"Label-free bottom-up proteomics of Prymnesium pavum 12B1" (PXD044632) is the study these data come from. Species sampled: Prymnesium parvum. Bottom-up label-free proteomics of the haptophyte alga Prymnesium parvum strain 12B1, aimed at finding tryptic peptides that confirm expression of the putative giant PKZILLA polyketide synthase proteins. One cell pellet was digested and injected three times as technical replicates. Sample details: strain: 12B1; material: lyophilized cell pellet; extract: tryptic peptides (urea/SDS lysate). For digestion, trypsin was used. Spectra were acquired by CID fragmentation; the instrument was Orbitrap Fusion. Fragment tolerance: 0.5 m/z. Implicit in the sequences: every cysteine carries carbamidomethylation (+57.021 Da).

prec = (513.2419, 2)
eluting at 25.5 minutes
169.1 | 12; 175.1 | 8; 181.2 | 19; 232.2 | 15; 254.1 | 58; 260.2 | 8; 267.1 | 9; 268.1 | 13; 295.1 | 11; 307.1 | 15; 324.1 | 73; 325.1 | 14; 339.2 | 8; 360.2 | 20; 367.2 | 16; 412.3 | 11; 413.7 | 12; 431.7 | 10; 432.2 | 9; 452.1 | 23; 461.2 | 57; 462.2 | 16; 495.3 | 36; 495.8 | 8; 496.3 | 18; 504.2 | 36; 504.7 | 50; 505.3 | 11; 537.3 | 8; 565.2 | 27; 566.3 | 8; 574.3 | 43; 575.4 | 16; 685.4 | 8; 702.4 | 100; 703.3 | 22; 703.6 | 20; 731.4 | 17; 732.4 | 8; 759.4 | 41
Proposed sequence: YCQITQGR
Probability correct: 99%
Calculated monoisotopic mass: 1024.4760 Da | Error: -6.6 ppm | Intensity explained: 55% | Bonds covered: 7 of 7 | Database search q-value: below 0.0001 | Protein match: Coenzyme Q-binding protein COQ10 START domain-containing protein (AB1Y20_002968, A0AB34JAU7) | Residues: 220-227 | Neutral mass: 1024.469 Da
Fragment annotation: y_1 at 175.1, y_2 at 232.2, b_2 at 324.1, y_3 at 360.2, y_7^2 at 431.7, b_3 at 452.1, y_4 at 461.2, y_4+i at 462.2, prec-18^2 at 504.7, a_4 at 537.3, b_4 at 565.2, b_4+i at 566.3, y_5 at 574.3, y_5+i at 575.4, y_6-17 at 685.4, y_6 at 702.4, y_6+i at 703.3